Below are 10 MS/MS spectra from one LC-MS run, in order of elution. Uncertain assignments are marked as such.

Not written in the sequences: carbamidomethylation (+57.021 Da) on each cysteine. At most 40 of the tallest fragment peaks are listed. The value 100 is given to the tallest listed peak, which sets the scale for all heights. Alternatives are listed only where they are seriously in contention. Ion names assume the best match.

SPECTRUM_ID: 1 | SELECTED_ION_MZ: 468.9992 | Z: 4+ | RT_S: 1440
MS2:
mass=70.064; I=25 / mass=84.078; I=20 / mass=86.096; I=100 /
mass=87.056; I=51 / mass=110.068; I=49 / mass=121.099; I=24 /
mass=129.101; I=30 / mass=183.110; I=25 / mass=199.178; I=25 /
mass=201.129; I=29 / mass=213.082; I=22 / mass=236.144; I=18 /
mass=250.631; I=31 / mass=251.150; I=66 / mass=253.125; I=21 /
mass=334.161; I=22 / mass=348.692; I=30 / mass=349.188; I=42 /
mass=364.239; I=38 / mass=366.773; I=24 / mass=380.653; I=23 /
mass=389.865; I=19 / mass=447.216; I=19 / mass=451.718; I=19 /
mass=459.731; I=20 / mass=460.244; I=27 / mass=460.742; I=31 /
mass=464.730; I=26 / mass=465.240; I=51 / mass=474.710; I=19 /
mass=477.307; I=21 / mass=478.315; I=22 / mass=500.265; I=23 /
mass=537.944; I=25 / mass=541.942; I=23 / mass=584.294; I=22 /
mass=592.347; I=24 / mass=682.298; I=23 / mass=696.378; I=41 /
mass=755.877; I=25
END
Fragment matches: 86.096: imm L/I | 251.150: b2+ | 87.056: imm N | 110.068: imm H | 696.378: y6+ | 364.239: b3+ | 250.631: y4++ | 348.692: y6++ | 70.064: imm P | 537.944: b14+++ | 592.347: b5+ | 500.265: y4+ | 584.294: y10++ | 389.865: y10+++
Rank 1: HILLDNNDNKPVTHSR
Reliability: highly likely, 90%
PTMs: none; Formula: C79H129N27O26; Source protein: YTH domain-containing family protein (L484_003931, W9QYM7); Residues whose order the peaks leave open: H1-I2, L4-D5, N7-K10, P11-V12, T13-H14, S15-R16

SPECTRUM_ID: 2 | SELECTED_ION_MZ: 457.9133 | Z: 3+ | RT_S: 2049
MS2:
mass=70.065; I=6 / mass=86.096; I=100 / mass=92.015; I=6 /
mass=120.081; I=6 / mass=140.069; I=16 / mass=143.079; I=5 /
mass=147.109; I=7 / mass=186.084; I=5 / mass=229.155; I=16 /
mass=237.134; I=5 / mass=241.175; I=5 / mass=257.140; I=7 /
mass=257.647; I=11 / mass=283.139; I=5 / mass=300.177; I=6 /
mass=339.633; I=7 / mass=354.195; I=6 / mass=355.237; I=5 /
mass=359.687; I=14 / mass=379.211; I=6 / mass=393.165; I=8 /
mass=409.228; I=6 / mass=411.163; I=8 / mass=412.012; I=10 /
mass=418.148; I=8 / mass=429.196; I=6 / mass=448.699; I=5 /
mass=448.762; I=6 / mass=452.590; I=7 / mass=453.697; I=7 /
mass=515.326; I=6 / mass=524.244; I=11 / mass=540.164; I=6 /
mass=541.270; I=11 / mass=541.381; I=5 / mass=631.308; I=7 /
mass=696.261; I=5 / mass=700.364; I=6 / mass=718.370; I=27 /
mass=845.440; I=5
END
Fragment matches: 86.096: imm L/I | 718.370: y8+ | 359.687: y8++ | 524.244: b6-NH3+ | 541.270: b6+ | 411.163: b5-NH3+ | 70.065: imm P | 700.364: y8-H2O+
Rank 1: GAGQNIIPSSTGAAK
Reliability: about even, 60%

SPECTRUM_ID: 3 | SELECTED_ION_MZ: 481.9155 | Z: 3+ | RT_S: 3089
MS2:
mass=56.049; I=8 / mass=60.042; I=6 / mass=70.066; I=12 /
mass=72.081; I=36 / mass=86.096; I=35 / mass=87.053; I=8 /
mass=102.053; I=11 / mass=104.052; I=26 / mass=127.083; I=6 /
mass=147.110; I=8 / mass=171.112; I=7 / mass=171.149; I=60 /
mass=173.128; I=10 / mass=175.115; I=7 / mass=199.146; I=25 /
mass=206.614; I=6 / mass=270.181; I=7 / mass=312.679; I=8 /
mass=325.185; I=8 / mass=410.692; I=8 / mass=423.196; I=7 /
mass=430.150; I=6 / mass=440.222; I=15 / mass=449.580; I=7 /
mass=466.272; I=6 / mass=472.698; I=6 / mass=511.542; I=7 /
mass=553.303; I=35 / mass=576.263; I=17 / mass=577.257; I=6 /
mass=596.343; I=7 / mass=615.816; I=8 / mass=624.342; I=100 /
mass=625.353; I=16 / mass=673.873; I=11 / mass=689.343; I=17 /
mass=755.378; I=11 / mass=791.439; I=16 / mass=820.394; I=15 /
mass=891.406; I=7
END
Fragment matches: 624.342: b6+ | 553.303: b5+ | 86.096: imm L/I | 104.052: imm M | 576.263: y5+ | 689.343: y6+ | 440.222: b4+ | 820.394: y7+ | 70.066: imm P | 755.378: b7+ | 102.053: imm E | 147.110: y1+ | 312.679: b6++ | 410.692: y7++ | 87.053: imm N | 596.343: a6+ | 891.406: y8+ | 423.196: b4-NH3+ | 430.150: internal NDAE
Rank 1: DRPALAMLNDAEK
Reliability: highly likely, 90%
PTMs: none; Formula: C60H102N18O21S; Source protein: Cysteine synthase (L484_012393, W9QLN4); Residues whose order the peaks leave open: D1-A4, N9-E12

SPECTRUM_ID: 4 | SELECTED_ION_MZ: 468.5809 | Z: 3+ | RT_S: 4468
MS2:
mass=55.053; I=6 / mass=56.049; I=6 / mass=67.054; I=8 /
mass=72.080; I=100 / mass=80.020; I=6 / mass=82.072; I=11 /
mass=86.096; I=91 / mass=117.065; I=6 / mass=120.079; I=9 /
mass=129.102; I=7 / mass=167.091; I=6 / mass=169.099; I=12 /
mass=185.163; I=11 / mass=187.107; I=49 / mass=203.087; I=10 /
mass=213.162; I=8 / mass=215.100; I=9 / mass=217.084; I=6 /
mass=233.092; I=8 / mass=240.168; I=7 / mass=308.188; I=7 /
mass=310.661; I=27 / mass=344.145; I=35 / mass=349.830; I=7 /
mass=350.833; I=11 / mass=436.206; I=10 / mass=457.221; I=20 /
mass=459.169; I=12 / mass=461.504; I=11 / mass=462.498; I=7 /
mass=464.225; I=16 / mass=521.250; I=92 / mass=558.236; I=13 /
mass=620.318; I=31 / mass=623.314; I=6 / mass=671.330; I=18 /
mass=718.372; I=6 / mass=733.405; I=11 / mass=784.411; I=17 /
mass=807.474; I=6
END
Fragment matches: 72.080: imm V | 521.250: y5+ | 86.096: imm L/I | 187.107: a2+ | 344.145: internal VDE | 620.318: y6+ | 310.661: y6++ | 671.330: b6+ | 784.411: b7+ | 464.225: y4+ | 558.236: b5+ | 459.169: b4+ | 733.405: y7+ | 215.100: b2+ | 233.092: internal MT
Rank 1: DVDEVLLVGGMTR
Reliability: almost certain, 99%
PTMs: none; Formula: C59H102N16O21S; Source protein: Heat shock 70 kDa protein, mitochondrial (L484_014800, W9SKK5); Residues whose order the peaks leave open: D1-V2, D3-E4, G10-R13

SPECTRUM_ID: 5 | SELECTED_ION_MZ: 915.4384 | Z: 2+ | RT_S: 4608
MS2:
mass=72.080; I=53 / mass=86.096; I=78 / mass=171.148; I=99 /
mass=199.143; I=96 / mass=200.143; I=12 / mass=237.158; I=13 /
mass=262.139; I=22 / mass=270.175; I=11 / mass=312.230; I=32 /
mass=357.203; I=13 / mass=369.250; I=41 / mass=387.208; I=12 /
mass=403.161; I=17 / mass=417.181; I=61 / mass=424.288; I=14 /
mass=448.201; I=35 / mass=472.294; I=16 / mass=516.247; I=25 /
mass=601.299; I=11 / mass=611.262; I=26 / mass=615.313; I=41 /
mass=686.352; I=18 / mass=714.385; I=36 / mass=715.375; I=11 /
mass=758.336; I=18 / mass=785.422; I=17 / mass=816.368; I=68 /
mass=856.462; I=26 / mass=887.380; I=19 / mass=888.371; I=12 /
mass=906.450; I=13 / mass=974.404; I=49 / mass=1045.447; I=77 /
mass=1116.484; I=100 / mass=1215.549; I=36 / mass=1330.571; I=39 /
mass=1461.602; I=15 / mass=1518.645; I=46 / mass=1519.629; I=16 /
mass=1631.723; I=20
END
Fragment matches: 1116.484: y10+ | 171.148: a2+ | 199.143: b2+ | 86.096: imm L/I | 1045.447: y9+ | 816.368: y15++ | 417.181: internal IGMD | 72.080: imm V | 974.404: y8+ | 1518.645: y14+ | 369.250: b4+ | 615.313: b6+ | 1330.571: y12+ | 1215.549: y11+ | 714.385: b7+ | 448.201: y4+ | 312.230: b3+ | 856.462: b9+ | 611.262: y5+ | 262.139: y2+ | 1631.723: y15+ | 887.380: y7+ | 758.336: y6+ | 403.161: internal GMDV | 785.422: b8+ | 1461.602: y13+
Rank 1: VVIGMDVAASEFYGEDK
Reliability: almost certain, 99%
PTMs: none; Formula: C81H124N18O28S; Source protein: phosphopyruvate hydratase (L484_003561, W9RDF9); Residues whose order the peaks leave open: G14-E15, D16-K17

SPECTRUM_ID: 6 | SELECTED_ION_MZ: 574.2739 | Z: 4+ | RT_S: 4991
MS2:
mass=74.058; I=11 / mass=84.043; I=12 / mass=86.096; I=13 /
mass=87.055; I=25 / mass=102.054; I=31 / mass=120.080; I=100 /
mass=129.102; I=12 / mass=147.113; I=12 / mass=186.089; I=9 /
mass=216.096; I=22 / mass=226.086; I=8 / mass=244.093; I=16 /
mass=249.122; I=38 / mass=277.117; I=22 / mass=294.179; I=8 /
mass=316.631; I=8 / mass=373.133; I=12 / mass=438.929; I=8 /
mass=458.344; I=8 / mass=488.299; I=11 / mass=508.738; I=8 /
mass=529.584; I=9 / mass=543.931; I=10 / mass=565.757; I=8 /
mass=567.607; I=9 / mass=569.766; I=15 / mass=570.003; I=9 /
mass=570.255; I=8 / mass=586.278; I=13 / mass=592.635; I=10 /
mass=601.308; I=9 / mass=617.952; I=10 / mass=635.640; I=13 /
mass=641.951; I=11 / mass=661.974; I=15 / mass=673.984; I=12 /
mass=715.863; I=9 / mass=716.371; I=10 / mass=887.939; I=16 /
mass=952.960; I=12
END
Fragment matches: 120.080: imm F | 249.122: a2+ | 102.054: imm E | 87.055: imm N | 216.096: internal TN | 277.117: b2+ | 244.093: internal EN | 887.939: y15++ | 569.766: precursor-H2O++++ | 86.096: imm L/I | 84.043: imm E-H2O | 129.102: y1-H2O+ | 373.133: internal ENE | 147.113: y1+ | 74.058: imm T | 716.371: y12++ isotope | 715.863: y12++ | 570.003: precursor-NH3++++ | 601.308: y9++ | 294.179: y2+ | 570.255: precursor-NH3++++ isotope
Rank 1: FENEETNGTAHFLEHMIFK
Reliability: highly likely, 90%
PTMs: none; Formula: C103H148N26O32S; Source protein: mitochondrial processing peptidase (L484_021009, W9QID6); Residues whose order the peaks leave open: F1-E2, N3-E4, E5-N7, G8-A10, H11-I17

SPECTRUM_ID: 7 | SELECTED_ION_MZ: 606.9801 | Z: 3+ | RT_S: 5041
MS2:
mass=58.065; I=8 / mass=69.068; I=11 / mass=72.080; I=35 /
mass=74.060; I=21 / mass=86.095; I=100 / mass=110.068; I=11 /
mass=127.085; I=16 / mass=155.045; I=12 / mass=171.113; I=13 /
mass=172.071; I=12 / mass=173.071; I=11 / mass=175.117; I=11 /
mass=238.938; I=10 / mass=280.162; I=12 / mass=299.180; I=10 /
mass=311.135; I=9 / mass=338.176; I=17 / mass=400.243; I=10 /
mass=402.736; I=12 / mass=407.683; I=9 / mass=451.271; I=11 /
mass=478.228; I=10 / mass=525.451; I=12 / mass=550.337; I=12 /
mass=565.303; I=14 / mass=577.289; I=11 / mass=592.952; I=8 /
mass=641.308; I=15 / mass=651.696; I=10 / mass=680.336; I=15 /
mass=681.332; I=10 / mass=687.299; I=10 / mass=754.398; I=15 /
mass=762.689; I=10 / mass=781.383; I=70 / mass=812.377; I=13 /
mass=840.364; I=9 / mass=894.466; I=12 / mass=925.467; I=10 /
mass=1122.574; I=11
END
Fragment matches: 86.095: imm L/I | 781.383: y6+ | 72.080: imm V | 74.060: imm T | 338.176: y2+ | 680.336: y5+ | 641.308: internal PTVEVD | 565.303: y4+ | 812.377: b8+ | 155.045: b2-NH3+ | 894.466: y7+ | 172.071: b2+ | 451.271: y3+ | 175.117: y1+ | 1122.574: y9+ | 925.467: b9+
Rank 1: GNPTVEVDLITDNLYR
Reliability: almost certain, 99%
PTMs: none; Formula: C79H127N21O28; Source protein: phosphopyruvate hydratase (L484_004312, W9SEQ1); Residues whose order the peaks leave open: G1-N2, P3-V7

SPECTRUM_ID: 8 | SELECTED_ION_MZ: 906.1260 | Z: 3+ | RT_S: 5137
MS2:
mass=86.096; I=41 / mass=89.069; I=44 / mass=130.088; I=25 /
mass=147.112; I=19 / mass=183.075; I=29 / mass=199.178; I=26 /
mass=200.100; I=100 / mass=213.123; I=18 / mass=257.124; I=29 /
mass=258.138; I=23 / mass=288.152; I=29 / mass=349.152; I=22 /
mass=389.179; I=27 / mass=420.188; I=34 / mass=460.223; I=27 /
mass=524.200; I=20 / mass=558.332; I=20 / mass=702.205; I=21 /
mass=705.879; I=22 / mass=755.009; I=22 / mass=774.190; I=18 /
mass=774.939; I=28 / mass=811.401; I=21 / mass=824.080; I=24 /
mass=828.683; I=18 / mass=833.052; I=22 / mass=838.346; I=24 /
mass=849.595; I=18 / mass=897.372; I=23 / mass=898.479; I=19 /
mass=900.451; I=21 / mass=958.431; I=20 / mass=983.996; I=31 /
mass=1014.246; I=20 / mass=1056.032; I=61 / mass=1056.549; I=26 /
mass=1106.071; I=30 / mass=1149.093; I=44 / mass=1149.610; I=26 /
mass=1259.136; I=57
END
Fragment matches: 200.100: b2+ | 1056.032: y19++ | 1259.136: y23++ | 1149.093: y21++ | 86.096: imm L/I | 420.188: b4+ | 983.996: y17++ | 183.075: b2-NH3+ | 288.152: internal SSL | 257.124: b3+ | 1149.610: y10-NH3+ | 130.088: y1-NH3+ | 349.152: internal QGY | 900.451: precursor-NH3+++ | 147.112: y1+
Rank 1: AQGYSVGSSLVEEDKYDLATTLLEK
Reliability: highly likely, 90%
PTMs: none; Formula: C119H190N28O44; Source protein: Phosphoglycerate kinase (L484_003013, W9QWX1); Residues whose order the peaks leave open: A1-Q2, S5-V6, G7-S8, S9-E24

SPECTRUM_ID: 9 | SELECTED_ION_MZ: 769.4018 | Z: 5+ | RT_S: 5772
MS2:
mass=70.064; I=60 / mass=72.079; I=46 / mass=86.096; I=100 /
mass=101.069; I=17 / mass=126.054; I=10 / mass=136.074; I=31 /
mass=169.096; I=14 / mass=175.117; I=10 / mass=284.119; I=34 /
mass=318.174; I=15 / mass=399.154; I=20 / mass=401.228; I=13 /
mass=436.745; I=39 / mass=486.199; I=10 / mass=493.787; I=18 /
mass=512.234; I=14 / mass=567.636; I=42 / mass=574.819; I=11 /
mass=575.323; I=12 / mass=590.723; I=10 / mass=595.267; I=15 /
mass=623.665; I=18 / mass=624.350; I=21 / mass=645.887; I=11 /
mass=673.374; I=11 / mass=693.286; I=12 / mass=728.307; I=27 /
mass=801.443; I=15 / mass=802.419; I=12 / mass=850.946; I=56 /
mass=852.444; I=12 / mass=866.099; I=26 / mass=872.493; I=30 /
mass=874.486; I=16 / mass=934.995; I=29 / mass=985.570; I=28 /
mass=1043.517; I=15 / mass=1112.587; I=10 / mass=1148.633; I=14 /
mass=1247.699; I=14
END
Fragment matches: 86.096: imm L/I | 70.064: imm P | 850.946: y16++ | 72.079: imm V | 567.636: y16+++ | 436.745: b9++ | 136.074: imm Y | 872.493: b9+ | 934.995: y18++ | 985.570: b10+ | 866.099: y25+++ | 624.350: b12++ | 623.665: y18+++ | 801.443: b8+ | 512.234: internal PADDL | 1247.699: b12+ | 1148.633: b11+ | 169.096: b2-NH3+ | 401.228: b8++ | 575.323: b11++ isotope | 802.419: y15++ | 574.819: b11++ | 1112.587: y10+ | 175.117: y1+
Rank 1: KGSITSVQAIYVPADDLTDPAPATTFAHLDATTVLSR
Reliability: highly likely, 90%
PTMs: none; Formula: C170H272N44O57; Source protein: ATP synthase subunit beta (L484_025862, W9R2H6); Residues whose order the peaks leave open: K1-Q8, P13-D19, P20-A21, A23-A27, H28-S36

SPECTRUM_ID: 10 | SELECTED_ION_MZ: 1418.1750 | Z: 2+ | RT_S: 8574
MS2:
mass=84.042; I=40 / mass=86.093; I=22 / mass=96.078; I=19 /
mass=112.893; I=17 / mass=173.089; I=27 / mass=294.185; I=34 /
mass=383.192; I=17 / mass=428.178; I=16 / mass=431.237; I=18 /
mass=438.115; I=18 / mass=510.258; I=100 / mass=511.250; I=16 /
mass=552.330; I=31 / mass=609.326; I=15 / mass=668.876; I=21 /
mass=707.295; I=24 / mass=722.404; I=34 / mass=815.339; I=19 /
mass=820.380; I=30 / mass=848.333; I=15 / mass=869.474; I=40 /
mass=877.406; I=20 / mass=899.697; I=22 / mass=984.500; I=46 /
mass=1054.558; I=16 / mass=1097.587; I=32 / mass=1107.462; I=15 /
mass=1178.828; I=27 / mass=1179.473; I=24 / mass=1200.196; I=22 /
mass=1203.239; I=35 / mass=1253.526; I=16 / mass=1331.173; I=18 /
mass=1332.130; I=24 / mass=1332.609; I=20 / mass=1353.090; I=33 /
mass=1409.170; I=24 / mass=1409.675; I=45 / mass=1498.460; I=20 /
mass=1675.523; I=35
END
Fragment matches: 510.258: y4+ | 984.500: y8+ | 1409.675: precursor-NH3++ | 869.474: y7+ | 294.185: y2+ | 722.404: y6+ | 1097.587: y9+ | 820.380: b8+ | 173.089: b2+ | 1332.130: y24++ | 1409.170: precursor-H2O++ | 707.295: b7+ | 877.406: b9+ | 609.326: y5+
Rank 1: ATNGDTFLGGEDFDNALLDFLVSEFK
Reliability: highly likely, 90%
PTMs: none; Formula: C128H187N29O44; Source protein: Heat shock 70 kDa protein, mitochondrial (L484_014800, W9SKK5); Residues whose order the peaks leave open: A1-T2, N3-F7, G10-L17, S23-E24, F25-K26

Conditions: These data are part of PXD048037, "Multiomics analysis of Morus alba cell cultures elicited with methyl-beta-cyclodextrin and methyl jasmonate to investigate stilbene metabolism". Organism(s): Morus alba. Sample conditions: material: suspension culture cells; extract: total protein, phenol extraction, tryptic digest. The digestion used trypsin. The instrument in this experiment was 6550 iFunnel Q-TOF LC/MS; ions were fragmented by CID.